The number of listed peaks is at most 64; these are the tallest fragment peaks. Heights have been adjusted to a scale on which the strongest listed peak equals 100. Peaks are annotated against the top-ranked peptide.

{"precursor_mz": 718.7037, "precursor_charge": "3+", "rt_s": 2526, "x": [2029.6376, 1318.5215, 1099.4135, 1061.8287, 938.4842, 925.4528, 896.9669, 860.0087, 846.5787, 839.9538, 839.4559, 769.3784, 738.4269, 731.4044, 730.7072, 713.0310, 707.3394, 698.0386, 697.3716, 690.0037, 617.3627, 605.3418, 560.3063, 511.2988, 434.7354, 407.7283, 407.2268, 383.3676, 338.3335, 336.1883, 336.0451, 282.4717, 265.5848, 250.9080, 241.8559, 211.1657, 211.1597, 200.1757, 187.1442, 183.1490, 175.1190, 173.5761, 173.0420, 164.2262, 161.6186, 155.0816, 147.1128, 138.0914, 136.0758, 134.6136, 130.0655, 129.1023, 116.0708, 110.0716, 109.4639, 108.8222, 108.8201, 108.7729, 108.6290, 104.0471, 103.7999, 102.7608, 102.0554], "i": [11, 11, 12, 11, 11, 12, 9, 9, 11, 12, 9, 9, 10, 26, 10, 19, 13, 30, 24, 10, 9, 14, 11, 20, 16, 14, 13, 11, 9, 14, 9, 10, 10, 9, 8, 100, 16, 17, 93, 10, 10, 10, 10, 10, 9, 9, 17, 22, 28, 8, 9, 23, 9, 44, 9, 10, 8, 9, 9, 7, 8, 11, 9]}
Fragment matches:
ion	m/z
y(1)	175.1190
y(5)	617.3627
y(6)	731.4044
y(7)²⁺	434.7354
y(14)²⁺	839.4559
y(15)²⁺	896.9669
b(13)²⁺	769.3784
a(2)	187.1442
prec-CH4SO³⁺	697.3716
prec-NH3³⁺	713.0310
imm(E)	102.0554
imm(H)	110.0716
y(14)²⁺+i	839.9538
Call: TLM(ox)DTRPDILNHNIETVR (fairly confident)
PTMs: oxidation on M3
Molecular formula: C90H152N28O31S
Monoisotopic mass: 2153.0899 Da
Precursor mass error: -0.3 ppm
Matched intensity: 29%
Backbone bonds with an ion: 6 of 17
Protein match: Lipoyl synthase (lipA, O32129)
Protein positions: 154-171
Taxon: Bacillus subtilis

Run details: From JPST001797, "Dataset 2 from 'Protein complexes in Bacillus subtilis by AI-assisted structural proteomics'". Sample source (organism): Bacillus subtilis subsp. subtilis str. 168. Experimental condition: strain: 168; material: cell debris (insoluble fraction); treatment: in-cell crosslinking with DSSO; fraction: SCX 14. Proteins were digested with trypsin. The instrument in this experiment was Q Exactive HF.